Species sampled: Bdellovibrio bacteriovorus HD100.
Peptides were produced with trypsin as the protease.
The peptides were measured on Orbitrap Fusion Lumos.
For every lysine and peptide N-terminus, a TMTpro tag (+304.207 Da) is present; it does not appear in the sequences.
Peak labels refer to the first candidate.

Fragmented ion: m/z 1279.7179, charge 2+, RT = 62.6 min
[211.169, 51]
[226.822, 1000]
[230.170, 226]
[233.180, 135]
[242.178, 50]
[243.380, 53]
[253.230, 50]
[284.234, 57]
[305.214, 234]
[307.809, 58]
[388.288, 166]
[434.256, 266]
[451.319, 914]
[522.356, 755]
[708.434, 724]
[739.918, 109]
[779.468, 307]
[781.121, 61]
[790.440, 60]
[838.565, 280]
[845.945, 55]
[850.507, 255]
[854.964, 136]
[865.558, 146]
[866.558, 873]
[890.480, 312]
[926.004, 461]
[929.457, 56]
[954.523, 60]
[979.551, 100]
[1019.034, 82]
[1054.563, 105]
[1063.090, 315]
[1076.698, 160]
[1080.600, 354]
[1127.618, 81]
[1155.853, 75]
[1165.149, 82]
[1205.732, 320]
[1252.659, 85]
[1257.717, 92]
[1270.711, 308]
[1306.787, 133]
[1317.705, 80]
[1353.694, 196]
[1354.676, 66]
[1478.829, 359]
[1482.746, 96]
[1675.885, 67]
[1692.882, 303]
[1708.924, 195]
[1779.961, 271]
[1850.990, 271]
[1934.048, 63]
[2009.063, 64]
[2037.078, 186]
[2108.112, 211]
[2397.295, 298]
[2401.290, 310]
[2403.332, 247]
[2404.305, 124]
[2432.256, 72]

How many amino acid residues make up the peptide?
15 residues long.

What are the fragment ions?
305.214: whole tag; 434.256: b1; 451.319: y1; 522.356: y2; 708.434: y3; 739.918: b8²⁺; 779.468: y4; 790.440: b9²⁺; 838.565: a2; 850.507: y5; 854.964: b10²⁺; 866.558: b2; 890.480: b11²⁺; 926.004: b12²⁺; 979.551: y6; 1019.034: b13²⁺; 1054.563: b14²⁺; 1063.090: y14²⁺; 1076.698: b4; 1080.600: y7; 1205.732: b5; 1252.659: y9; 1270.711: precursor-H2O²⁺; 1306.787: b6; 1353.694: y10; 1478.829: b8; 1482.746: y11; 1692.882: y13; 1708.924: b10; 1779.961: b11; 1850.990: b12; 2037.078: b13; 2108.112: b14

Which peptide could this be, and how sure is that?
EKPLETGDTEAAWAK
Probability correct: 0.99

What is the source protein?
Peptidoglycan-associated lipoprotein (pal, Q6MQ51), residues 144 to 158.

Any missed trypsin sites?
Missed cleavages: none.